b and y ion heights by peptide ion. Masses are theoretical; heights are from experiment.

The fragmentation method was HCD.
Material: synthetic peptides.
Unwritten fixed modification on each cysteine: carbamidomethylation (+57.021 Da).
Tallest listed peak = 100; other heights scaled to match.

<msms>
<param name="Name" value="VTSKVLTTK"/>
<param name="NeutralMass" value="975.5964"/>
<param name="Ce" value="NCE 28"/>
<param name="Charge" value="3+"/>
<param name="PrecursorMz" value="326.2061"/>
<productMz>147.113 201.123 248.160 345.231 349.208 388.747 416.250 439.271 462.292 561.361 689.456 776.488</productMz>
<int>62.0 18.0 31.0 25.0 56.0 45.0 15.0 65.0 41.0 100.0 38.0 18.0</int>
<annotation>"y1" "b2" "y2" "y6++" "y3" "y7++" "b4" "y8++" "y4" "y5" "y6" "y7"</annotation>
</msms>

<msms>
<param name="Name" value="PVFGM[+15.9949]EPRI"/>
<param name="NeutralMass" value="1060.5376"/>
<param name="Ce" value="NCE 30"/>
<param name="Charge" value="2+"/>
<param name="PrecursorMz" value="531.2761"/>
<productMz>132.102 197.128 344.197 385.256 401.218 433.215 482.750 514.298 548.254 661.334 677.296 718.355 865.424 964.492</productMz>
<int>1.0 56.0 7.0 20.0 4.0 8.0 3.0 4.0 1.0 4.0 3.0 27.0 100.0 17.0</int>
<annotation>"y1" "b2" "b3" "y3" "b4" "y7++" "y8++" "y4" "b5" "y5" "b6" "y6" "y7" "y8"</annotation>
</msms>

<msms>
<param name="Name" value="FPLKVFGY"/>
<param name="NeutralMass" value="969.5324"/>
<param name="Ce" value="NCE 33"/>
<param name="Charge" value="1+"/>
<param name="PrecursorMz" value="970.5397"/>
<productMz>245.128 358.213 386.171 486.307 585.376 613.334 732.444 789.466 823.471</productMz>
<int>65.0 44.0 14.0 70.0 100.0 30.0 47.0 11.0 6.0</int>
<annotation>"b2" "b3" "y3" "b4" "b5" "y5" "b6" "b7" "y7"</annotation>
</msms>

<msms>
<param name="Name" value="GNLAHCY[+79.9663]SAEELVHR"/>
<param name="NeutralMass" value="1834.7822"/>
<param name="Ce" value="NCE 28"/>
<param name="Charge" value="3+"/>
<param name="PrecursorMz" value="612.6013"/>
<productMz>172.072 175.119 262.669 312.178 391.711 411.246 492.176 524.330 592.216 653.373 656.737 740.806 776.324 782.416 832.866 853.453 983.344 1054.381 1183.424 1312.466</productMz>
<int>21.0 60.0 21.0 61.0 20.0 100.0 19.0 88.0 19.0 93.0 22.0 79.0 64.0 64.0 15.0 15.0 18.0 49.0 47.0 32.0</int>
<annotation>"b2" "y1" "y4++" "y2" "y6++" "y3" "b8++" "y4" "b10++" "y5" "b11++" "y11++" "y12++" "y6" "y13++" "y7" "b8" "b9" "b10" "b11"</annotation>
</msms>

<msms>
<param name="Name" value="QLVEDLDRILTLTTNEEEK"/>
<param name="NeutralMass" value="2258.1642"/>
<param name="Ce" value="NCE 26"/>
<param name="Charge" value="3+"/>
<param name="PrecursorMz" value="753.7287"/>
<productMz>147.113 242.150 276.155 341.218 405.198 425.693 470.261 482.235 485.254 532.759 534.241 541.796 598.338 648.284 648.862 723.894 749.331 781.407 837.949 850.379 895.463 959.984 963.463 992.515 1009.518 1064.511 1066.060 1082.584 1177.595 1195.668</productMz>
<int>6.6 27.6 6.6 13.2 1.3 5.3 1.3 6.6 2.6 5.3 2.6 13.2 6.6 9.2 7.9 7.9 30.3 10.5 14.5 51.3 25.0 63.1 23.7 2.6 100.0 39.5 9.2 2.6 6.6 1.3</int>
<annotation>"y1" "b2" "y2" "b3" "y3" "y7++" "b4" "y8++" "b8++" "y9++" "y4" "b9++" "b10++" "y5" "b11++" "y12++" "y6" "y13++" "y14++" "y7" "y15++" "y16++" "y8" "b17++" "y17++" "y9" "y18++" "b9" "y10" "b10"</annotation>
</msms>

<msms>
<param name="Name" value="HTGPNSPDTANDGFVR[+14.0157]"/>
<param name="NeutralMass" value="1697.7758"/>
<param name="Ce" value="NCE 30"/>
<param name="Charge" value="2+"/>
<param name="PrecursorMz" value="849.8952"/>
<productMz>189.135 239.114 296.135 492.293 507.231 594.263 607.320 702.331 721.363 730.842 781.366 792.400 806.343 893.448 1008.474 1105.527 1192.559 1207.497 1403.655 1460.676 1561.724</productMz>
<int>22.0 95.0 6.0 62.0 6.0 17.0 5.0 18.0 6.0 23.0 27.0 7.0 18.0 40.0 6.0 100.0 28.0 19.0 30.0 91.0 17.0</int>
<annotation>"y1" "b2" "b3" "y4" "b5" "b6" "y5" "y13++" "y6" "y14++" "y15++" "y7" "b8" "y8" "y9" "y10" "y11" "b12" "y13" "y14" "y15"</annotation>
</msms>

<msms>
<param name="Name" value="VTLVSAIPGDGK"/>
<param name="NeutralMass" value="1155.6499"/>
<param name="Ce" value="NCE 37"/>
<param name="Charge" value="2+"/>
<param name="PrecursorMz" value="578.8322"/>
<productMz>201.123 204.134 314.207 319.161 376.183 473.235 586.320 657.357 744.389 843.457 956.541</productMz>
<int>12.0 10.0 5.0 5.0 5.0 100.0 6.0 3.0 10.0 4.0 1.0</int>
<annotation>"b2" "y2" "b3" "y3" "y4" "y5" "y6" "y7" "y8" "y9" "y10"</annotation>
</msms>

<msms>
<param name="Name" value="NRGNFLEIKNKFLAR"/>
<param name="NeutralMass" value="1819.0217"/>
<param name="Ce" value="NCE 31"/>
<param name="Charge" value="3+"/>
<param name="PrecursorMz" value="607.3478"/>
<productMz>175.119 246.156 295.146 317.705 351.688 359.240 374.727 416.209 438.774 442.216 495.316 506.309 536.799 559.838 589.284 593.820 616.380 634.404 657.867 702.368 748.446 775.446 787.944 823.462 831.411 876.541 944.495 989.625 1072.590 1118.668</productMz>
<int>26.0 6.0 2.0 1.0 7.0 12.0 12.0 6.0 29.0 10.0 46.0 45.0 3.0 6.0 42.0 14.0 4.0 37.0 8.0 24.0 100.0 6.0 3.0 8.0 96.0 37.0 36.0 11.0 10.0 8.0</int>
<annotation>"y1" "y2" "b5++" "y5++" "b6++" "y3" "y6++" "b7++" "y7++" "b4" "y8++" "y4" "b9++" "y9++" "b5" "b10++" "y10++" "y5" "b11++" "b6" "y6" "y13++" "b13++" "b14++" "b7" "y7" "b8" "y8" "b9" "y9"</annotation>
</msms>

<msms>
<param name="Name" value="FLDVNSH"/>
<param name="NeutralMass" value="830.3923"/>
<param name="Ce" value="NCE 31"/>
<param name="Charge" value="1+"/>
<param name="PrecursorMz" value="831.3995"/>
<productMz>156.077 243.109 261.160 357.152 376.187 456.220 475.255 571.247 676.330</productMz>
<int>83.0 63.0 20.0 76.0 100.0 35.0 14.0 29.0 12.0</int>
<annotation>"y1" "y2" "b2" "y3" "b3" "y4" "b4" "y5" "b6"</annotation>
</msms>

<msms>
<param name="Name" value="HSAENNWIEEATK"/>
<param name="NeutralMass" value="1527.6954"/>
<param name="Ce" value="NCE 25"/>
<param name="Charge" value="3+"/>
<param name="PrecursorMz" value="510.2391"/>
<productMz>147.113 225.098 248.160 296.135 319.198 327.136 345.687 420.175 425.178 438.727 448.240 539.221 577.283 653.264 690.367 839.343 876.446</productMz>
<int>5.0 4.0 6.0 3.0 7.0 5.0 7.0 9.0 9.0 5.0 11.0 17.0 85.0 78.0 100.0 19.0 11.0</int>
<annotation>"y1" "b2" "y2" "b3" "y3" "b6++" "y6++" "b7++" "b4" "y7++" "y4" "b5" "y5" "b6" "y6" "b7" "y7"</annotation>
</msms>

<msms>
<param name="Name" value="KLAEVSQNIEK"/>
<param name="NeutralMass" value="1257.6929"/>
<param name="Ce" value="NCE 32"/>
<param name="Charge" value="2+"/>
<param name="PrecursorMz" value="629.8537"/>
<productMz>147.113 242.186 276.155 313.223 389.239 435.738 442.266 503.282 541.334 628.366 631.341 718.373 756.425 817.441 870.468 946.484 983.552 1017.521 1112.595 1130.605</productMz>
<int>17.7 15.2 19.0 8.9 8.9 3.8 6.3 15.2 13.9 3.8 8.9 41.8 10.1 31.6 24.0 26.6 11.4 100.0 10.1 40.5</int>
<annotation>"y1" "b2" "y2" "b3" "y3" "b8++" "b4" "y4" "b5" "b6" "y5" "y6" "b7" "y7" "b8" "y8" "b9" "y9" "b10" "y10"</annotation>
</msms>

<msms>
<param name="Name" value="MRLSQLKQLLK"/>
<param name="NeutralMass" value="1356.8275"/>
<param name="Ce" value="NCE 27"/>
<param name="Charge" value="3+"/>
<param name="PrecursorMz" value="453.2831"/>
<productMz>147.113 260.197 288.149 308.665 315.221 365.207 371.763 373.281 429.255 488.265 493.284 501.340 549.826 606.368 616.324 629.434 729.408 742.519 857.503 985.561</productMz>
<int>73.0 18.0 6.0 6.0 9.0 4.0 8.0 6.0 6.0 13.0 47.0 29.0 100.0 43.0 52.0 39.0 62.0 17.0 27.0 5.0</int>
<annotation>"y1" "y2" "b2" "b5++" "y5++" "b6++" "y6++" "y3" "b7++" "b4" "b8++" "y4" "b9++" "b10++" "b5" "y5" "b6" "y6" "b7" "b8"</annotation>
</msms>